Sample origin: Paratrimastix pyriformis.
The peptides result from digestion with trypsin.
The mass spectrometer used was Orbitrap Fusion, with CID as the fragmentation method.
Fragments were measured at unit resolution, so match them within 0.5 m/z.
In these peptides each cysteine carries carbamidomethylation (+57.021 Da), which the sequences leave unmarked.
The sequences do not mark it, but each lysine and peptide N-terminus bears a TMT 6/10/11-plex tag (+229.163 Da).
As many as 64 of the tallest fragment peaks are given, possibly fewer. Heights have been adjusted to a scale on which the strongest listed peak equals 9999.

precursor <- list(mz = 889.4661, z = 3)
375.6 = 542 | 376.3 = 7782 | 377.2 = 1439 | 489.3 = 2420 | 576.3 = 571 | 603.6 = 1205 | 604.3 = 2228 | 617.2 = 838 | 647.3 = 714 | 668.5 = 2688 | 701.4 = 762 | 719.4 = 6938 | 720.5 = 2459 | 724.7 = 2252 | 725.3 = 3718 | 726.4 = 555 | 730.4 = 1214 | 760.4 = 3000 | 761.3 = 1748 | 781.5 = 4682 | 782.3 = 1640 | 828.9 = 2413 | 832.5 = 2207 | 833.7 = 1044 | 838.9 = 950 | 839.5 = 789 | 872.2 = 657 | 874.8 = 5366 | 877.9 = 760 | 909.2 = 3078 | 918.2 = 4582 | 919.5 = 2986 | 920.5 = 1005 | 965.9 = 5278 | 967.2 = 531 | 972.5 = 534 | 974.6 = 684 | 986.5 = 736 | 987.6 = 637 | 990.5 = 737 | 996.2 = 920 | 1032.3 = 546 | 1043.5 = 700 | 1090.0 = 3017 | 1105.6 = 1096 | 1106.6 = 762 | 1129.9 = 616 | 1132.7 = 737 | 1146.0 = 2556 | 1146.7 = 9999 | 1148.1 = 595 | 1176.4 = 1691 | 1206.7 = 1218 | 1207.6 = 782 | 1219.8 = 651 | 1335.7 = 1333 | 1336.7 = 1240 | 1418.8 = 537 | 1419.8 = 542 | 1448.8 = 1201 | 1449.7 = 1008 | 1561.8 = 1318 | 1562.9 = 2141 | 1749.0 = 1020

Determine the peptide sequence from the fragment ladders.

In neutral form, the 3+ precursor at m/z 889.4661 has a mass of 2665.376 Da.

Stepping through the y ions from the C-terminus, beginning from water plus a proton (19.018):
y1 376.3: +357.3 = K(+229.16)
y2 489.3: +113.0 = L/I
y3 604.3: +115.0 = D
y4 719.4: +115.1 = D
y5 832.5: +113.1 = L/I
y6 919.5: +87.0 = S
y7 990.5: +71.0 = A
y8 1105.6: +115.1 = D
Delta (MH+ - last y): 1560.8 = an open gap

b ladder, read from the N-terminal end, beginning with a proton (1.007):
b? 647.3: +646.3 = an open gap
b? 760.4: +113.1 = L/I
b? 986.5: +226.1 = tentatively E + P, or L/I + L/I, order unknown
b? 1043.5: +57.0 = G
b? 1335.7: +292.2 = tentatively E + Y, order unknown
b? 1448.8: +113.1 = L/I
b? 1561.8: +113.0 = L/I

These singly charged ions give only part of the sequence: (646.3 Da)L(226.1 Da)G(292.2 Da)LLDASLDDLK. Read L as L or I.

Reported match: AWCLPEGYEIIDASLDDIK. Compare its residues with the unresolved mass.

Gap 646.3 -> (+229.16)-AWC(+57.02) (646.310)
Gap 226.1 -> PE (226.095)
Gap 292.2 -> YE (292.106)
Its calculated mass is 2665.372 Da, and the precursor gives 2665.376.

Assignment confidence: almost certain, 99%
Assignments: 376.3 = y1, 377.2 = y1 isotope, 489.3 = y2, 604.3 = y3, 647.3 = b3, 668.5 = b9++, 701.4 = y4-H2O, 719.4 = y4, 720.5 = y4 isotope, 725.3 = b10++, 760.4 = b4, 761.3 = b4 isotope, 781.5 = b11++, 832.5 = y5, 838.9 = b12++, 874.8 = b13++, 909.2 = b14-H2O++, 918.2 = b14++, 919.5 = y6, 920.5 = y6 isotope, 972.5 = y7-H2O, 974.6 = b15++, 986.5 = b6, 990.5 = y7, 1032.3 = b16++, 1043.5 = b7, 1090.0 = b17++, 1105.6 = y8, 1106.6 = y8 isotope, 1146.0 = b18++, 1335.7 = b9, 1336.7 = b9 isotope, 1448.8 = b10, 1449.7 = b10 isotope, 1561.8 = b11